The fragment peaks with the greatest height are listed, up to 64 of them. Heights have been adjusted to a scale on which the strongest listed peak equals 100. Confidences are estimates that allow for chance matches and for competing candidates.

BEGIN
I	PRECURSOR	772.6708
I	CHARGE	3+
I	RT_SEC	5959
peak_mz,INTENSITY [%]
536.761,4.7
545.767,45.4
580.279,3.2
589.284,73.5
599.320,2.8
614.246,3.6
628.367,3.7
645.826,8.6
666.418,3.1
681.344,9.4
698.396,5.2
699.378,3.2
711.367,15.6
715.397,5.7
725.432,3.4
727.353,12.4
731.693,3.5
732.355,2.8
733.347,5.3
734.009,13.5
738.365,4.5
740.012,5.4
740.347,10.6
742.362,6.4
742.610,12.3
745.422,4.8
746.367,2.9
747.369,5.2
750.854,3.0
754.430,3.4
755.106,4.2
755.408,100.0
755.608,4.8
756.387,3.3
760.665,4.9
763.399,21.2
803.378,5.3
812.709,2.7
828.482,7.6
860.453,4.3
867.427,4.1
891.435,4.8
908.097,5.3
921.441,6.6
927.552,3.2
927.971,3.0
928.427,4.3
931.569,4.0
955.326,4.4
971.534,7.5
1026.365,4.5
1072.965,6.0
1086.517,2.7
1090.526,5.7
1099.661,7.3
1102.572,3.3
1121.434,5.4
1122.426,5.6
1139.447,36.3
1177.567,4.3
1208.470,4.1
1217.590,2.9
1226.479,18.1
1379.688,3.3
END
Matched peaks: 725.432 [y7] | 1090.526 [y10 +PTS(+79.97)] | 545.767 [y10^2+] | 1177.567 [y11 +S] | 589.284 [y11^2+] | 645.826 [y12^2+ +L] | 681.344 [y13^2+ +A] | 803.378 [y15^2+ +DE] | 928.427 [y17^2+ +SY] | 955.326 [b9] | 1026.365 [b10 +A] | 1139.447 [b11 +L] | 1226.479 [b12 +S] | 536.761 [y10-H2O^2+] | 580.279 [y11-H2O^2+] | 1121.434 [b11-H2O] | 1122.426 [b11-NH3] | 1208.470 [b12-H2O] | 740.012 [precursor-H3PO4^3+] | 740.347 [precursor-H3PO4^3+ isotope]
Candidate: GSDNSSYDEALSPTS(+79.97)PGPLSVR
ID confidence: 0.70
Not ruled out: GSDNSSYDEALSPT(+79.97)SPGPLSVR, probability 0.15
From protein: Polyhomeotic-like protein 1 (Phc1, Q64028)
Location: 890-911
Taxon: Mus musculus
Precursor neutral mass: 2314.991 Da

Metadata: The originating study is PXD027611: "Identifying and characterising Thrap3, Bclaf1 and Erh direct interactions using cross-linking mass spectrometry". The sample was prepared from Mus musculus. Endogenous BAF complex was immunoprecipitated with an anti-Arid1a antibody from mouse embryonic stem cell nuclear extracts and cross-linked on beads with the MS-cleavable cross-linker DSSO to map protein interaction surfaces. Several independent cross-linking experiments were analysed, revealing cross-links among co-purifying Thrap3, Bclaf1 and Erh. The sample: strain: mouse embryonic stem cells; material: nuclear extract; treatment: DSSO cross-linking; extract: anti-ARID1A immunoprecipitation, high-pH reversed-phase fractionated. Protease used: trypsin. The peptide ions were fragmented by CID; the mass spectrometer was Orbitrap Fusion Lumos.